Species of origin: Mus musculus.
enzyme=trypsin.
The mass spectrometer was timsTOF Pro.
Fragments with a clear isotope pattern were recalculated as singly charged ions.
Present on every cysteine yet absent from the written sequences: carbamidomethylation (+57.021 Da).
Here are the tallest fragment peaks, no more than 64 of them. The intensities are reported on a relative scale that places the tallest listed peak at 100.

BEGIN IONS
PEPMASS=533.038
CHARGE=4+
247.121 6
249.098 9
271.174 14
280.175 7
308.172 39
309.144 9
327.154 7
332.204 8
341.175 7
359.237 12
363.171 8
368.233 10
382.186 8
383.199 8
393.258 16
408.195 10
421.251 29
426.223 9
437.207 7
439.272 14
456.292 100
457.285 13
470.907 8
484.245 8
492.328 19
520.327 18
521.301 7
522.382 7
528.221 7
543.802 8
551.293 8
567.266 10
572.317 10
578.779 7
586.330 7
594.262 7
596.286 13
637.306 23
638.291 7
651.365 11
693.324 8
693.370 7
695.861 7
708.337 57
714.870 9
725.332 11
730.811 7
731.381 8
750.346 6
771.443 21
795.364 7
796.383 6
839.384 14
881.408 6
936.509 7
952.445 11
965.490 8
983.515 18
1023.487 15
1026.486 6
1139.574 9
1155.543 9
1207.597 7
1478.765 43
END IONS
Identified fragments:
* 359.237 = y3 +ALR
* 456.292 = y4 +P
* 771.443 = y7 +SID
* 965.490 = y9 +PN[-17.0265]
* 1478.765 = y14
* 308.172 = b3 +AHV
* 421.251 = b4 +I
* 520.327 = b5 +V
* 651.365 = b6 +M
* 271.174 = y2-NH3
* 439.272 = y4-NH3
* 426.223 = y8-NH3²⁺
* 695.861 = y13-NH3²⁺
* 731.381 = y14-NH3²⁺
* 714.870 = b14-NH3²⁺
* 280.175 = a3
* 393.258 = a4
* 492.328 = a5
Shortlist:
1) AHVIVMAATNRPN[-17.0265]SIDPALR, probability 25%
2) AHVIVMAATN[-17.0265]RPNSIDPALR, probability 10%